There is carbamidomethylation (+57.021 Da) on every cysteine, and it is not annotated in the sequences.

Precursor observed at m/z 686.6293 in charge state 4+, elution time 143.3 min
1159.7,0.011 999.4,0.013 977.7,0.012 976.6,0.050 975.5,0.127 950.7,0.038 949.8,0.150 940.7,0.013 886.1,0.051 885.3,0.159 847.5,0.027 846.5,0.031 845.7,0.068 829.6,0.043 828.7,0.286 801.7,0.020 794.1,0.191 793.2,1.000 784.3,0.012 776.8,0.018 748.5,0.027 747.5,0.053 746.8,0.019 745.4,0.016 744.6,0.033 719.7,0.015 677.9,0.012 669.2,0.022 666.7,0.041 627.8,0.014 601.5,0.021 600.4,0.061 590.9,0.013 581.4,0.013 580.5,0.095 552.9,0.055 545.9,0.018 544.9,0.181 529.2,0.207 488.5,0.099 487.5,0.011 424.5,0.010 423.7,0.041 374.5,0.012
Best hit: [+26.0157]-LANFGAFVEIAPGVQGLVHISEIAHK (0.40); alternatively another sequence or form (0.60)
Observed mass: 2742.488 Da
Peak assignments:
744.6 → y_14++
793.2 → y_15++
828.7 → y_16++
552.9 → y_16+++
885.3 → y_17++
949.8 → y_18++
529.2 → b_5
600.4 → b_6
747.5 → b_7
975.5 → b_9
488.5 → b_9++
544.9 → b_10++
580.5 → b_11++ or y_5-NH3
601.5 → b_6 isotope
748.5 → b_7 isotope
976.6 → b_9 isotope

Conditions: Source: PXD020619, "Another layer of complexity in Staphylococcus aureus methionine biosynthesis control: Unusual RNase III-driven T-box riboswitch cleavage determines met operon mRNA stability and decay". Source organism: Staphylococcus aureus subsp. aureus str. Newman. The digest was prepared with trypsin. How were the ions fragmented? By CID. Fragment tolerance: 0.5 m/z.